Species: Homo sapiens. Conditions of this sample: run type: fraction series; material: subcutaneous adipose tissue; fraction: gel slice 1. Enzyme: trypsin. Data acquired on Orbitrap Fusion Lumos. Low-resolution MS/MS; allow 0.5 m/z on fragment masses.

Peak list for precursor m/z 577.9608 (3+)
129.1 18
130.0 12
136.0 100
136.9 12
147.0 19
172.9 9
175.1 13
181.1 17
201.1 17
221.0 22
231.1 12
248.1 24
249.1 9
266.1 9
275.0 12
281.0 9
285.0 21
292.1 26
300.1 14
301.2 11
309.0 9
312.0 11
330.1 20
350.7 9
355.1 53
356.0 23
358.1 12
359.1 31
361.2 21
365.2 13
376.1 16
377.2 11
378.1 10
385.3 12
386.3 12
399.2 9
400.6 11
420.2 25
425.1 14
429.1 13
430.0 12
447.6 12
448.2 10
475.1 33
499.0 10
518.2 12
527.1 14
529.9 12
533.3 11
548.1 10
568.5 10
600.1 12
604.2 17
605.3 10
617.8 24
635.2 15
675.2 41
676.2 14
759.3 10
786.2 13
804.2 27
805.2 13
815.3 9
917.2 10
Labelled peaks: 147.0 -> y1 +K, 248.1 -> y2 +T, 376.1 -> y3 +Q, 475.1 -> y4 +V, 604.2 -> y5 +E, 675.2 -> y6 +A, 804.2 -> y7 +E, 635.2 -> y11++, 292.1 -> b2 +YQ, 600.1 -> b4 +K(carb)H, 815.3 -> b6 +QS, 231.1 -> y2-NH3, 359.1 -> y3-NH3, 275.0 -> b2-NH3, 136.0 -> imm. Y, 676.2 -> y6 M+1, 805.2 -> y7 M+1
Assignment: YQK(carb)HQSLEAEVQTK (confidence 0.90)
Formula: C74H118N22O26 | Error: +1.0 ppm | Intensity explained: 39% | Backbone bonds with an ion: 11 of 13 | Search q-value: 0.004 | Source protein: Spectrin alpha chain, erythrocytic 1 (SPTA1, P02549)